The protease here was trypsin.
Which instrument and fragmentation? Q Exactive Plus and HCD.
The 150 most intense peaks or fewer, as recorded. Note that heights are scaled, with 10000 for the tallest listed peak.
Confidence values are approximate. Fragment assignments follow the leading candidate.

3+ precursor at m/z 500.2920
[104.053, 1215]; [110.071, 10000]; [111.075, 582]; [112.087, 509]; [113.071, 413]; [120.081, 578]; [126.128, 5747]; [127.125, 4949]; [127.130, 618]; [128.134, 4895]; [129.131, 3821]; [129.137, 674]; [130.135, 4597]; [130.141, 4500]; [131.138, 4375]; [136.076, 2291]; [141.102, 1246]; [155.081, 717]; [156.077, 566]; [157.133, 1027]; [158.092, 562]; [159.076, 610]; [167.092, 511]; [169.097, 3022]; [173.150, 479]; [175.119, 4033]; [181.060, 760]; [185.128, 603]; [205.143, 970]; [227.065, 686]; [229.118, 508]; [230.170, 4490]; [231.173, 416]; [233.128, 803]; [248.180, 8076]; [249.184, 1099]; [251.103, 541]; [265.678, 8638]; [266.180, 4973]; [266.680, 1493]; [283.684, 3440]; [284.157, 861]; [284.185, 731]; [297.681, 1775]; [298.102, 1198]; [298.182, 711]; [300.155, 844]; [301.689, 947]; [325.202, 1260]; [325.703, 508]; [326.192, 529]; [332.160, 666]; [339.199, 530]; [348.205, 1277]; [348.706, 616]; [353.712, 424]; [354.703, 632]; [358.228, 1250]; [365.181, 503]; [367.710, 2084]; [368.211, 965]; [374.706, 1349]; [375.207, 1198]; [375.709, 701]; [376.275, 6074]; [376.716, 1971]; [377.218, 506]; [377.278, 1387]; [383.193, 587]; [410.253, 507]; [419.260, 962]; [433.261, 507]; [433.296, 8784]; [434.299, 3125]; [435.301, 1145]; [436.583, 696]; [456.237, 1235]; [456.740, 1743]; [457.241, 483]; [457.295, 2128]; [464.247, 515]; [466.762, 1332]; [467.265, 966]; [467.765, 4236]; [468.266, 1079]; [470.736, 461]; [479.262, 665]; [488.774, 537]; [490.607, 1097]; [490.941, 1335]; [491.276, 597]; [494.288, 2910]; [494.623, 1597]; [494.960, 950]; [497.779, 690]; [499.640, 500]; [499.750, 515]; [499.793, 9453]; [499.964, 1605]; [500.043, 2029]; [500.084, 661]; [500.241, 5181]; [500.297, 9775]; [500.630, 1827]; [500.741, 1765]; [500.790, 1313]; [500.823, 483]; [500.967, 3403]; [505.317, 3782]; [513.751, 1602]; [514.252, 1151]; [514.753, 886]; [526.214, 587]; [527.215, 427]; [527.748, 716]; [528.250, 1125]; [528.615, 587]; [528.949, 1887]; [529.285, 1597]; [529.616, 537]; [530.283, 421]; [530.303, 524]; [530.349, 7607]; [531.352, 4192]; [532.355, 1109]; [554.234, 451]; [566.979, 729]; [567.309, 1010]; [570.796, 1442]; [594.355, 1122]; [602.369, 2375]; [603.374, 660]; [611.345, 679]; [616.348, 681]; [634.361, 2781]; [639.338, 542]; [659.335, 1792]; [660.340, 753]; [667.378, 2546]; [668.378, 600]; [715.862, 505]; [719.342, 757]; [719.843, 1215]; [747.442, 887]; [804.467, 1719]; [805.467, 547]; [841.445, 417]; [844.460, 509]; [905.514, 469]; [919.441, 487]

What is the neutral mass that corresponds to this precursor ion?
1497.854 Da = 3 × (m/z − 1.00728).

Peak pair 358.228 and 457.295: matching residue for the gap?
With a residue mass of 99.068, valine (V) matches the gap of 99.067.

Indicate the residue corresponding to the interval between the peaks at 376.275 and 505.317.
Spacing 129.042 -> glutamate (E), residue mass 129.043.

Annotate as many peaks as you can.
376.275: y1, 505.317: y2, 634.361: y3, 747.442: y4, 804.467: y5, 905.514: y6, 358.228: b1, 457.295: b2, 594.355: b3, 297.681: b3(2+), 348.205: b4(2+), 376.716: b5(2+), 433.261: b6(2+), 497.779: b7(2+), 616.348: y3-H2O, 339.199: b4-H2O(2+), 367.710: b5-H2O(2+), 488.774: b7-H2O(2+), 494.288: prec-H2O(3+), 300.155: internal GLQ(deam), 110.071: imm H, 230.170: tag ion, 126.128: tag reporter, 127.125: tag reporter, 127.130: tag reporter, 128.134: tag reporter, 129.131: tag reporter, 129.137: tag reporter, 130.135: tag reporter, 130.141: tag reporter, 131.138: tag reporter, 111.075: imm H isotope, 231.173: tag ion isotope, 298.182: b3(2+) isotope, 348.706: b4(2+) isotope, 368.211: b5-H2O(2+) isotope, 377.218: b5(2+) isotope, 377.278: y1 isotope, 494.623: prec-H2O(3+) isotope, 494.960: prec-H2O(3+) 2nd isotope, 805.467: y5 isotope

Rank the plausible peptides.
- (tmt)-QVHTGLQ(deam)EK(tmt) | almost certain